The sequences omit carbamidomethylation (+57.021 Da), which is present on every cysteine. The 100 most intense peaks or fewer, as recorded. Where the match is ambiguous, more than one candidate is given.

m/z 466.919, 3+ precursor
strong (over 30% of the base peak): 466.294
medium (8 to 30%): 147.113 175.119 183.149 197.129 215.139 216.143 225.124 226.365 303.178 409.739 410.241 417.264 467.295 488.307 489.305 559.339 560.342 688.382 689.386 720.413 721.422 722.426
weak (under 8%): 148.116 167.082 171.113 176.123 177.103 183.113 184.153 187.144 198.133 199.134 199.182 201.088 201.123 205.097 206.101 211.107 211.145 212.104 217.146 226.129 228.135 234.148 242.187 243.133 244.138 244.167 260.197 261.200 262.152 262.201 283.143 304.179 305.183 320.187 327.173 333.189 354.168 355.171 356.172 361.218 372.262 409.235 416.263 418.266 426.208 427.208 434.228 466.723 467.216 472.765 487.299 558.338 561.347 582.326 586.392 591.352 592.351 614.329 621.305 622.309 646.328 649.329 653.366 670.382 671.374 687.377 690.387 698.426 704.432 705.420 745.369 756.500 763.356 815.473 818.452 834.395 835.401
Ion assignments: y1 +K at 147.113; y2 +P at 244.167; y3 +K at 372.262; y5 +TI at 586.392; y7 +GL at 756.500
Candidate peptides:
- MNFSYGLTIKPK (confidence 0.90)
Calculated mass: 1397.7377 Da
Share of listed intensity explained: 3%
Bonds covered: 5 of 11
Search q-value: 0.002
Neutral mass: 1397.735 Da

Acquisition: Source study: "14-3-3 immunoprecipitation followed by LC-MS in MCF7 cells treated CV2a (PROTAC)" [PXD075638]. Biological source: Homo sapiens. The sample: strain: MCF7; material: cells; extract: pan-14-3-3 immunoprecipitation. Proteolysis: trypsin. Fragmentation was carried out by HCD, with Orbitrap Exploris 480 as the instrument.